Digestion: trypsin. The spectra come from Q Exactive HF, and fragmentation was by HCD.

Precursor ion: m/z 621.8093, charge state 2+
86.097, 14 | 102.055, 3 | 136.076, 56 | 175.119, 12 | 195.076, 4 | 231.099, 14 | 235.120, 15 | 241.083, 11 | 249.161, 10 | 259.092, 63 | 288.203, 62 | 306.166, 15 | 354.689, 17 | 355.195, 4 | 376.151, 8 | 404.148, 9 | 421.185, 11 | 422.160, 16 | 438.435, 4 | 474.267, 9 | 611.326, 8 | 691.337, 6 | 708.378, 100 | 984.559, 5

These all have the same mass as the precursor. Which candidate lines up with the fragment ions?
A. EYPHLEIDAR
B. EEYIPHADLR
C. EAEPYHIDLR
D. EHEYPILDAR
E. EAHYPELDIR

B fits best. Match counts for b and y ions: 2 for A, 9 for B, 2 for C, 2 for D and 2 for E.

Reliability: very strong, 99%
Assignments: 86.097 L/I immonium, 102.055 a1+, 136.076 Y immonium, 175.119 y1+, 231.099 a2+, 235.120 int PH, 241.083 b2-H2O+, 259.092 b2+, 288.203 y2+, 306.166 y5++, 354.689 y6++, 404.148 b3-H2O+, 421.185 int PHAD, 422.160 b3+, 474.267 y4+, 611.326 y5+, 708.378 y6+